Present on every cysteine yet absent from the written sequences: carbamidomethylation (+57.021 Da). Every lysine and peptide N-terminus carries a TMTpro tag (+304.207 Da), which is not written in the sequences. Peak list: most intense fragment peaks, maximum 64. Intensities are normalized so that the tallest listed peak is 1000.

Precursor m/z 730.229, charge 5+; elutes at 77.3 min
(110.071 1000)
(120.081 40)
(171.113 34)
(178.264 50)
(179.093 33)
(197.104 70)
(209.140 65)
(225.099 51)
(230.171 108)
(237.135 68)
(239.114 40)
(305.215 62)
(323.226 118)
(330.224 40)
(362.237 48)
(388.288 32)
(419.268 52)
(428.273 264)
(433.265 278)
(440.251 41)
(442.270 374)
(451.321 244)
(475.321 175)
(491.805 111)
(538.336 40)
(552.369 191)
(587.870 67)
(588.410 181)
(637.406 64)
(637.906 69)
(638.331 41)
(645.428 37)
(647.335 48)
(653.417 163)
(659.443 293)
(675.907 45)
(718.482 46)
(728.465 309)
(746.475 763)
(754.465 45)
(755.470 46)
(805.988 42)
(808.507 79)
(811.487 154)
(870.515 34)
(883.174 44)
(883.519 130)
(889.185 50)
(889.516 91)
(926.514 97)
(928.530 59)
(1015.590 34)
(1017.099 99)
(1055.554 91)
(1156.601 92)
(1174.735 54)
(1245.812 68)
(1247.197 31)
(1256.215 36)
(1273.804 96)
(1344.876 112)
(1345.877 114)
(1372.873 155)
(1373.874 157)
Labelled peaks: 451.32 y1 +K, 552.37 y2 +T, 653.42 y3 +T, 754.47 y4 +T, 811.49 y5 +G, 926.51 y6 +D, 1055.55 y7 +E, 1156.60 y8 +T, 647.34 y9++ +H, 889.19 y22+++, 362.24 b1 +G, 475.32 b2 +I, 588.41 b3 +L, 659.44 b4 +A, 746.48 b5 +S, 442.27 b6++ +H, 491.81 b7++ +V, 638.33 y9-H2O++, 728.47 b5-H2O, 433.27 b6-H2O++, 718.48 a5, 171.11 GL internal, 197.10 SH-CO internal, 209.14 HV-CO internal, 225.10 SH internal, 237.14 HV internal, 239.11 HT internal, 440.25 PTLQ internal, 110.07 H immonium, 305.22 tag ion, 889.52 y22+++ isotope
Proposed peptides:
1. GILASHVPTLQVLRPGLVVVHTEDGTTTK 0.99
Modifications: only the fixed ones | Calculated mass: 3646.1067 Da | Bond coverage: 16 of 28 | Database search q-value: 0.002 | From protein: ATP synthase F(1) complex subunit delta, mitochondrial (Atp5f1d, Q9D3D9) | Protein positions: 68-96 | Species: Mus musculus | Precursor neutral mass: 3646.109 Da | Cleavage: one end was not made by the enzyme | Order not fixed by the main ion series: P8-V20

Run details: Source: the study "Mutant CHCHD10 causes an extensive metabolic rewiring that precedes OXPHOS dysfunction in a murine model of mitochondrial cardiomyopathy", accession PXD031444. The biological material was derived from Mus musculus. Conditions of this sample: material: heart. The proteins had been digested by trypsin. For these measurements the instrument was Orbitrap Fusion Lumos and fragmentation was done by HCD.